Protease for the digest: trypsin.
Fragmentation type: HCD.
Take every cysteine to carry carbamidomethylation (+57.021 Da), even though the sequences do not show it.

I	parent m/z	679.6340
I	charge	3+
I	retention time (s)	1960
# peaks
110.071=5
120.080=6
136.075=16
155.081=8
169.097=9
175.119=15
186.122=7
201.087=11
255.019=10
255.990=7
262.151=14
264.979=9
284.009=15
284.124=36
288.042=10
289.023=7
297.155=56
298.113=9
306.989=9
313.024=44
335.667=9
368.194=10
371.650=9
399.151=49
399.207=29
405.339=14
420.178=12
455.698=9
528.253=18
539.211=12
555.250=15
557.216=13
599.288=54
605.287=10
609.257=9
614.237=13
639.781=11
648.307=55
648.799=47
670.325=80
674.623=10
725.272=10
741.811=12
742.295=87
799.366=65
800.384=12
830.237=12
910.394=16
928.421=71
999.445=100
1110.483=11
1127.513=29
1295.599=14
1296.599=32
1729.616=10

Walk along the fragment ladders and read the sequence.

Charge 3+ and m/z 679.6340 put the neutral mass of the precursor at 2035.880 Da.

In the y series, reading runs from the C-terminus and begins at water plus a proton (19.018):
y1 175.119: +156.101 = R
y2 262.151: +87.032 = S
y3 399.207: +137.056 = H
y4 528.253: +129.046 = E
y5 599.288: +71.035 = A
y6 670.325: +71.037 = A
y7 799.366: +129.041 = E
y8 928.421: +129.055 = E
y9 999.445: +71.024 = A
y10 1127.513: +128.068 = Q
y12 1295.599: +168.086 = a gap that may be A + P (this step gives no order)
Remaining mass between the last y ion and MH+: 741.29 = a gap of unknown composition

b series, reading in from the N-terminus, initial value a proton (1.007):
b2 155.081: +154.074 = a gap that may be G + P (this step gives no order)
b3 284.124: +129.043 = E
b4 399.151: +115.027 = D
b6 557.216: +158.065 = a gap that may be A + S, or G + T (this step gives no order)
b7 614.237: +57.021 = G
b8 742.295: +128.058 = Q
b10 910.394: +168.099 = a gap that may be A + P (this step gives no order)

So far the sequence reads [154.074]ED[158.065]GQ[168.099]QAEEAAEHSR, with masses in place of the unread parts.

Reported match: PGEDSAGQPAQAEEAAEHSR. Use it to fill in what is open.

Gap 154.074 -> PG (154.074)
Gap 158.065 -> SA (158.069)
Gap 168.099 -> PA (168.090)
Whole peptide: calculated 2035.883 Da, measured 2035.880.

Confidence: 0.99
Interpreted peaks: 999.445: y9 | 742.295: b8 | 670.325: y6 | 928.421: y8 | 799.366: y7 | 297.155: internal-QPA | 648.307: y12(2+) | 599.288: y5 | 399.151: b4 | 284.124: b3 | 1127.513: y10 | 399.207: y3 | 528.253: y4 | 910.394: b10 | 555.250: y10-H2O(2+) | 175.119: y1 | 262.151: y2 | 1295.599: y12 | 557.216: b6 | 614.237: b7 | 539.211: b6-H2O | 1110.483: y10-NH3 | 639.781: y12-NH3(2+) | 201.087: internal-AE | 368.194: internal-PAQA | 725.272: b8-NH3 | 169.097: internal-PA | 455.698: y8-H2O(2+) | 335.667: y6(2+) | 155.081: b2 | 110.071: immonium H